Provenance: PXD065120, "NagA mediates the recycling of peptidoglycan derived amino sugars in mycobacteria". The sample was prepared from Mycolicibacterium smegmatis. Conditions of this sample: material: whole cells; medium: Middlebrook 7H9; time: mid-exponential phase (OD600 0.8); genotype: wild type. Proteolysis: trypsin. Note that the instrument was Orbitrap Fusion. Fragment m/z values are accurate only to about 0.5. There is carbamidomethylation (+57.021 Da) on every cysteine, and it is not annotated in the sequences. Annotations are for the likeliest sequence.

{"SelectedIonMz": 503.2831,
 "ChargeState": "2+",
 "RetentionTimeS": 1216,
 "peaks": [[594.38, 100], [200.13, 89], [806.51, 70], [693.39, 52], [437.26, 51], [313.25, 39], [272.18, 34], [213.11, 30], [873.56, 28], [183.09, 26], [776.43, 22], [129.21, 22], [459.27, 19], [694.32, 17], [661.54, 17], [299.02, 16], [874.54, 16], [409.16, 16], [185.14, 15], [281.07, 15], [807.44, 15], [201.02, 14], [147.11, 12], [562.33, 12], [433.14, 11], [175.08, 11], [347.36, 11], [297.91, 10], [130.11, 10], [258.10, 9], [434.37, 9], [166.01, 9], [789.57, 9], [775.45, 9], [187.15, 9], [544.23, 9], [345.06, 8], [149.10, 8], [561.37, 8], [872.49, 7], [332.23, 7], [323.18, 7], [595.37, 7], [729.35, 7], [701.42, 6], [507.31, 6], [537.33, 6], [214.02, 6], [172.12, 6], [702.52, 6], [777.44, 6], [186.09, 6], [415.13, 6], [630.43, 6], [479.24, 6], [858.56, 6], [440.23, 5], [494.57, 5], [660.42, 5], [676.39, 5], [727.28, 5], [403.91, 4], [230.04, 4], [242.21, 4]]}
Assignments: a2 = 172.12, y1 = 175.08, b2-NH3 = 183.09, b2 = 200.13, y2 = 272.18, y5++ = 297.91, b3 = 313.25, y6++ = 347.36, y7++ = 403.91, y3 = 409.16, y4 = 537.33, y5 = 594.38, y5 isotope = 595.37, y6-NH3 = 676.39, y6 = 693.39, y6 isotope = 694.32, y7 = 806.51, y7 isotope = 807.44
Best candidate: AQLVGQHPR - 99%
Modifications: none
From protein: Phosphoribosylformylglycinamidine cyclo-ligase (purM, A0R4D8)
Location: 351-359
Measured neutral mass: 1004.552 Da
Residues whose order the peaks leave open: A1-Q2